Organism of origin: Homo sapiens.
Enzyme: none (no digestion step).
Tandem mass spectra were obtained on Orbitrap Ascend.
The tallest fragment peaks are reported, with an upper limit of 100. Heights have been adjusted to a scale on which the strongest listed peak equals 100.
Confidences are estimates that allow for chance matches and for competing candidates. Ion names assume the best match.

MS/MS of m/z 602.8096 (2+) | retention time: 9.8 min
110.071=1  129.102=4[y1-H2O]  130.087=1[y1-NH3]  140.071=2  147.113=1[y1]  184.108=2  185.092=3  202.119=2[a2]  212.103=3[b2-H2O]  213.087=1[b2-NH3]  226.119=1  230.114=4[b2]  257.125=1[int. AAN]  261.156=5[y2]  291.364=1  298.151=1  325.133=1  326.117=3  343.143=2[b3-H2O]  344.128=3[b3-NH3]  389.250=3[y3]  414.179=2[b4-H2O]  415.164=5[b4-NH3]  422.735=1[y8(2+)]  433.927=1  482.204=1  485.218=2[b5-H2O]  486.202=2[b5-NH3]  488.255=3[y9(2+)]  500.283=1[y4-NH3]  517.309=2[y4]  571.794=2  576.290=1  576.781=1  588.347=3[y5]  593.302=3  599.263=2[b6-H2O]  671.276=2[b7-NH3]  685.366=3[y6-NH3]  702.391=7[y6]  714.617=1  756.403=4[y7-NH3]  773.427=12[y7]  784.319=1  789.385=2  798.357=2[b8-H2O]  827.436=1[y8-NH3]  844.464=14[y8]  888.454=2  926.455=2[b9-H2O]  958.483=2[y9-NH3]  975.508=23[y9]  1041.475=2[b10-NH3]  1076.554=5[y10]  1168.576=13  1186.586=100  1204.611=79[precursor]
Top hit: QTMAANAQKNK
P(correct): 99%
Formula: C48H85N17O17S | Calculated mass: 1203.6030 Da | Mass error: +1.4 ppm | Bond coverage: 10 of 10 | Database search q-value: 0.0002 | From protein: UMP-CMP kinase (CMPK1, P30085) | Protein's organism: Homo sapiens | Neutral mass: 1203.605 Da | Residues whose order the peaks leave open: none